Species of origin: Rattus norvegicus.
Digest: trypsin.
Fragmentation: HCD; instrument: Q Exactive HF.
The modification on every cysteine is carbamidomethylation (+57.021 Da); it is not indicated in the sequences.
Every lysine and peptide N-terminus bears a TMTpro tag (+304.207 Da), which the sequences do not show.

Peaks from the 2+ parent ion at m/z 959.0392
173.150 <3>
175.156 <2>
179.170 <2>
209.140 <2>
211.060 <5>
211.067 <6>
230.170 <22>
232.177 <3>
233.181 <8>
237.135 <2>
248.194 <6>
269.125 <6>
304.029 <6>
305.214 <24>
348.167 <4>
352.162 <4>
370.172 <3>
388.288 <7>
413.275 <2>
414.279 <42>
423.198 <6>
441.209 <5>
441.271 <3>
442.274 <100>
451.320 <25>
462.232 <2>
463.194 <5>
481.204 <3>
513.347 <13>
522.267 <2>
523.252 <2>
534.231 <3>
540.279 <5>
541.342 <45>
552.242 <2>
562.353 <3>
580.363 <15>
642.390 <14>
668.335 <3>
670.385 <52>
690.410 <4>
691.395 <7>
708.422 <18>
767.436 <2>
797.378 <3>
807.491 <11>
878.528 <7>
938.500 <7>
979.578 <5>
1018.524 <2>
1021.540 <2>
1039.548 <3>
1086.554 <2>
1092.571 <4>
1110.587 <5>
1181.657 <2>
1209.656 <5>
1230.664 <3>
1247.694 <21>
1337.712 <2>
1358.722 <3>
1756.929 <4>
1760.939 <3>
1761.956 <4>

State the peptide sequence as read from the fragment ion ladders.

From precursor m/z 959.0392 and charge 2+, the neutral mass comes to 1916.064 Da.

y ions, from the C-terminus, starting at water plus a proton (19.018):
y1 451.320: +432.302 = K(+304.21)
y2 580.363: +129.043 = E
y3 708.422: +128.059 = Q
y4 807.491: +99.069 = V
y5 878.528: +71.037 = A
y6 979.578: +101.050 = T
y? 1247.694: +268.116 = possibly H + M (order not shown)
Delta mass, final y ion to intact peptide (MH+): 669.38 = residues not identified by this step

b ions read from the N-terminal end; the starting point is a proton (1.007):
b1 442.274: +441.267 = H with the terminal +304.21
b2 541.342: +99.068 = V
b3 670.385: +129.043 = E
b4 767.436: +97.051 = P
b6 938.500: +171.064 = possibly G + N (order not shown)
b7 1039.548: +101.048 = T
b8 1110.587: +71.039 = A
b9 1209.656: +99.069 = V
b10 1337.712: +128.056 = Q
Interval from the last b ion to the full peptide (MH+ less H2O): 561.35 = possibly E + K(+304.21) (order not shown)

These singly charged ions give only part of the sequence: HVEP[gap 171.064]TAVQEK.

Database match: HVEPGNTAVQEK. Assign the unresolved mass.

- GN: calculated 171.064, observed 171.064
Its calculated mass is 1916.061 Da, and the precursor gives 1916.064.

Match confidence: confident, 99%
Interpreted peaks:
| m/z | ion |
|---|---|
| 442.274 | b1 |
| 670.385 | b3 |
| 541.342 | b2 |
| 414.279 | a1 |
| 451.320 | y1 |
| 305.214 | intact tag |
| 1247.694 | y9 |
| 708.422 | y3 |
| 580.363 | y2 |
| 642.390 | a3 |
| 513.347 | a2 |
| 807.491 | y4 |
| 691.395 | y3-NH3 |
| 878.528 | y5 |
| 938.500 | b6 |
| 269.125 | internal PGN |
| 441.209 | internal PGNTA |
| 1110.587 | b8 |
| 1209.656 | b9 |
| 540.279 | internal PGNTAV |
| 979.578 | y6 |
| 690.410 | y3-H2O |
| 1092.571 | b8-H2O |
| 1230.664 | y9-NH3 |
| 562.353 | y2-H2O |
| 1358.722 | y10-H2O |
| 370.172 | internal PGNT |
| 1039.548 | b7 |
| 1337.712 | b10 |
| 1181.657 | a9 |
| 767.436 | b4 |
| 1021.540 | b7-H2O |